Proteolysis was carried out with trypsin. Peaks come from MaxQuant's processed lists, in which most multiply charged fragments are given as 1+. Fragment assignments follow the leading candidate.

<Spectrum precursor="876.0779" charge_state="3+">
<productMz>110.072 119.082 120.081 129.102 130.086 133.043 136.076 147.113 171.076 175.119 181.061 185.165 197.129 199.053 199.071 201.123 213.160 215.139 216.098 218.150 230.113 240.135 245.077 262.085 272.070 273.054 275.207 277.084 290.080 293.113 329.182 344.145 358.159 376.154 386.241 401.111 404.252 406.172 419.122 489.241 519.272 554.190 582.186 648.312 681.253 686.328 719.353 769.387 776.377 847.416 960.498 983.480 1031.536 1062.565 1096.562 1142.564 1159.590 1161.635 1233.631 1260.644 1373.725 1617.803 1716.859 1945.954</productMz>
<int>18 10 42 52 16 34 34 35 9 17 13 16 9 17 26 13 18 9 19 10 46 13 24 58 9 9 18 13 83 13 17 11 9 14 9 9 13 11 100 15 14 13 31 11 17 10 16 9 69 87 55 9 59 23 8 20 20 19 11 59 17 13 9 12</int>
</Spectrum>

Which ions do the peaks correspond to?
{"419.122": "b3", "847.416": "y8", "290.080": "b2", "776.377": "y7", "1260.644": "y12", "1031.536": "y10", "262.085": "a2", "960.498": "y9", "129.102": "y1-H2O", "230.113": "int. TQ", "147.113": "y1", "133.043": "a1", "136.076": "immonium Y", "582.186": "b4", "245.077": "int. DE", "1142.564": "y11-NH3", "1159.590": "y11", "275.207": "y2", "681.253": "b5", "1373.725": "y13", "329.182": "int. VTQ", "130.086": "y1-NH3", "719.353": "y6", "519.272": "y4", "201.123": "int. VT", "554.190": "a4", "404.252": "y3", "1617.803": "y15", "293.113": "int. EY", "1945.954": "y18", "344.145": "int. VDE", "648.312": "y5", "272.070": "b2-H2O", "401.111": "b3-H2O", "197.129": "int. LT-H2O", "358.159": "int. DEL", "1716.859": "y16", "386.241": "y3-H2O", "215.139": "int. LT"}

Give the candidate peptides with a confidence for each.
C[Carbamidomethyl]EEYVTQVDELTQALAGAEDEKK
Reliability: 99%

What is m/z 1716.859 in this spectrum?
The peak at m/z 1716.859 is y16: the last 16 residues (VDELTQALAGAEDEKK), charge 1+.

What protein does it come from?
SFRICE_005175 (SFRICE_005175, A0A2H1WQT2, Spodoptera frugiperda), residues 664 to 686 (other genes whose proteins hold it: 2).

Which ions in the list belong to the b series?
b2, b3, b4 and b5.

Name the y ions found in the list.
y1, y2, y3, y4, y5, y6, y7, y8, y9, y10, y11, y12, y13, y15, y16 and y18.